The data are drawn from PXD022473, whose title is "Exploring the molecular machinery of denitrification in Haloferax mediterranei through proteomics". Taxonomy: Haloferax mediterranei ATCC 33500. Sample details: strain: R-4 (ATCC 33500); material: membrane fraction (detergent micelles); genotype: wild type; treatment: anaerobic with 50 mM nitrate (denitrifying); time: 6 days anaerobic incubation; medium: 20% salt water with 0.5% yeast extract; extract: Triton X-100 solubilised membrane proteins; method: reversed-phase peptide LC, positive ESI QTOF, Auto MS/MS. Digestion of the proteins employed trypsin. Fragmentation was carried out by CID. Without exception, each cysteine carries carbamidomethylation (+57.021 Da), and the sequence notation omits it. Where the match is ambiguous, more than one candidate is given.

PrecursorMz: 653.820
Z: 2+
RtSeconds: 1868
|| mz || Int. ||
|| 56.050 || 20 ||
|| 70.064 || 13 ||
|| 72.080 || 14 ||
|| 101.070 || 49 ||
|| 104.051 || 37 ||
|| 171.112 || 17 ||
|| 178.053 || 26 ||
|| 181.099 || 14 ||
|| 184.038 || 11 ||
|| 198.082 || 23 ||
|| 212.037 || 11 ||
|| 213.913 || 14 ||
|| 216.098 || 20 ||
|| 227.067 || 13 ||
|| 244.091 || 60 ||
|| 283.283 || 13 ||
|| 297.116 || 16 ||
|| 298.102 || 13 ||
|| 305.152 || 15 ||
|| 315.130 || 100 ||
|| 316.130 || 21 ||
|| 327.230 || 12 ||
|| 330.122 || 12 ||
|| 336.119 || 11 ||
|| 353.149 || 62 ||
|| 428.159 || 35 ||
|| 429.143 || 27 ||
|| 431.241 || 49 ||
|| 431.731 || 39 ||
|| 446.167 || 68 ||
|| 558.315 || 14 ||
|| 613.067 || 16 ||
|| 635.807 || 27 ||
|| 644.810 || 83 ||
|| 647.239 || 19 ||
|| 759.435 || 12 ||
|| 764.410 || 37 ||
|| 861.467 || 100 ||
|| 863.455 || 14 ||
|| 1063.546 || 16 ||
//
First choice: QDAMPTSTNTIK
Confidence: fairly confident, 90%
Alternative assignments: nothing close
Mods: none
Monoisotopic mass: 1305.6235 Da
Explained intensity: 64%
Bond coverage: 4 of 11
Protein match: cytochrome-c oxidase (coxB, I3R3B9)
Protein positions: 178-189
Observed mass: 1305.625 Da
Stretches of unproven order: Q1-D2, T6-K12
Peak identities: 764.410 [y7], 861.467 [y8], 431.241 [y8^2], 1063.546 [y10], 244.091 [b2], 315.130 [b3], 446.167 [b4], 558.315 [y5-H2O], 227.067 [b2-NH3], 297.116 [b3-H2O], 298.102 [b3-NH3], 428.159 [b4-H2O], 429.143 [b4-NH3], 101.070 [a1], 216.098 [a2], 644.810 [parent-H2O^2], 70.064 [imm(P)], 104.051 [imm(M)]